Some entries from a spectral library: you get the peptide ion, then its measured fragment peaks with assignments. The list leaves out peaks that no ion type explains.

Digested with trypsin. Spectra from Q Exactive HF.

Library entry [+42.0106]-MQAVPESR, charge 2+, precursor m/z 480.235
146.0627(25) <a1>
158.0921(9) <y1-NH3>
172.1076(11) <internal QA-CO>
174.0584(35) <b1>
175.1187(40) <y1>
199.1070(9) <internal PE-CO>
200.1030(9) <internal QA>
227.1017(18) <internal PE>
244.6267(7) <y4 2+>
245.1247(11) <y2-NH3>
262.1509(59) <y2>
302.1162(77) <b2>
373.1527(21) <b3>
471.2151(31) <y4-NH3>
488.2454(100) <y4>
587.3143(35) <y5>
658.3510(42) <y6>
769.3837(10) <y7-NH3>
786.4077(12) <y7>
Match probability: 99%